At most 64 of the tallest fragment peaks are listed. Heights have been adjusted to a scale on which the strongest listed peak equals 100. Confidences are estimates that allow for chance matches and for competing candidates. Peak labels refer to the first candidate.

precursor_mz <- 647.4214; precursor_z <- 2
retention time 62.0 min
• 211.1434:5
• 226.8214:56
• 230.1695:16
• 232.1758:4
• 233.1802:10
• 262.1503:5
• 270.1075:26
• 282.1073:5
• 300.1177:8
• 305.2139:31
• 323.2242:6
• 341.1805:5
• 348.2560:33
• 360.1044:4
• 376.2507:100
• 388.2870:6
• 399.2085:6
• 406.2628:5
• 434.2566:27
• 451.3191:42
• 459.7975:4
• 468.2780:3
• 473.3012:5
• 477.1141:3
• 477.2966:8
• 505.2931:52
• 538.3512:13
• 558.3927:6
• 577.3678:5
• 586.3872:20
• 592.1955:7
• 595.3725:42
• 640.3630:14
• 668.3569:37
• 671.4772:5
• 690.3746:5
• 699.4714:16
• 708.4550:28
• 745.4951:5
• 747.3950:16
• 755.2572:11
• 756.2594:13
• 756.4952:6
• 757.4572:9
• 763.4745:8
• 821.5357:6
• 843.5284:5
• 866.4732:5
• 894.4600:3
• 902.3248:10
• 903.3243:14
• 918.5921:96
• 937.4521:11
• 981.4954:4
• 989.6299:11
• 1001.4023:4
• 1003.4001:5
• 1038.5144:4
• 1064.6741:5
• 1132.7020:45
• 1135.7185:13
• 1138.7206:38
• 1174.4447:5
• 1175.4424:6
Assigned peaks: 451.32 [y1], 538.35 [y2], 595.37 [y3], 708.46 [y4], 821.54 [y5], 918.59 [y6], 459.80 [y6 2+], 376.25 [b1], 473.30 [b2], 586.39 [b3], 699.47 [b4], 756.50 [b5], 843.53 [b6], 577.37 [y3-H2O], 348.26 [a1], 558.39 [a3], 671.48 [a4], 211.14 [int. PL], 468.28 [int. PLLGS], 305.21 [cleaved tag]
Likeliest peptide: [TMTpro]-APLLGSK[TMTpro] (0.99)
Monoisotopic mass: 1292.8313 Da
Precursor mass error: -2.4 ppm
Explained intensity: 46%
Bonds covered: 6 of 6
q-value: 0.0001
Taxon: Bdellovibrio bacteriovorus
Measured neutral mass: 1292.828 Da
Residues the ladder does not order: none

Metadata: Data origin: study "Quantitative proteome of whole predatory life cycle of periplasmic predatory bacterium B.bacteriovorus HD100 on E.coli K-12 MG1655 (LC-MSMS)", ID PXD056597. This one is from Bdellovibrio bacteriovorus HD100. Conditions of this sample: strain: HD100 and K-12 MG1655; material: cell pellet; genotype: wild type; medium: Ca/HEPES buffer. Peptides were generated by digestion with trypsin. Measurements were performed with Orbitrap Fusion Lumos as the instrument.